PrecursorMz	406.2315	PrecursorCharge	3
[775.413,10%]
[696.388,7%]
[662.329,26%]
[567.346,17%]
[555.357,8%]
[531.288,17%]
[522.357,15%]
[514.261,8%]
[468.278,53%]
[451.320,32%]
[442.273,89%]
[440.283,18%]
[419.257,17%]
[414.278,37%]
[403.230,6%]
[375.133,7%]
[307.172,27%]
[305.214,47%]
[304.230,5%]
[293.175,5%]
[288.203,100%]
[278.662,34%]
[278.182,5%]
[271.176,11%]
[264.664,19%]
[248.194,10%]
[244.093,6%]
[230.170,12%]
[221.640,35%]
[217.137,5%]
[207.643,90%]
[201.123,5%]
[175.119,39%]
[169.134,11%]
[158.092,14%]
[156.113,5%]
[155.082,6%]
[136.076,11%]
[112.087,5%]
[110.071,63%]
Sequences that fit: {"[+304.2071]-HLMQDLR": "confident, 99%"}
Mods: a TMTpro tag on the N-terminus | Cleavages seen: 6 of 6 | From protein: Ribosome biogenesis protein BRX1 homolog (BRIX1, Q8TDN6) | Location: 76-82 | Taxon: Homo sapiens | Precursor neutral mass: 1215.673 Da | Order taken from the database: none
Fragment assignments:
[775.413,10%] y6
[696.388,7%] n/a
[662.329,26%] y5
[567.346,17%] n/a
[555.357,8%] b2
[531.288,17%] y4
[522.357,15%] n/a
[514.261,8%] y4-NH3
[468.278,53%] n/a
[451.320,32%] n/a
[442.273,89%] b1
[440.283,18%] n/a
[419.257,17%] n/a
[414.278,37%] a1
[403.230,6%] y3
[375.133,7%] int MQD
[307.172,27%] n/a
[305.214,47%] intact tag
[304.230,5%] n/a
[293.175,5%] n/a
[288.203,100%] y2
[278.662,34%] n/a
[278.182,5%] b2^2+
[271.176,11%] y2-NH3
[264.664,19%] n/a
[248.194,10%] n/a
[244.093,6%] int QD
[230.170,12%] n/a
[221.640,35%] b1^2+
[217.137,5%] n/a
[207.643,90%] n/a
[201.123,5%] n/a
[175.119,39%] y1
[169.134,11%] n/a
[158.092,14%] y1-NH3
[156.113,5%] n/a
[155.082,6%] n/a
[136.076,11%] n/a
[112.087,5%] imm. R-NH3
[110.071,63%] imm. H

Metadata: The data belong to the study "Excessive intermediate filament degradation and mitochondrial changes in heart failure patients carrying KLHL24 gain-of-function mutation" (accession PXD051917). Species of origin: Homo sapiens. Cleavage enzyme: trypsin. Setup: Orbitrap Exploris 480, HCD.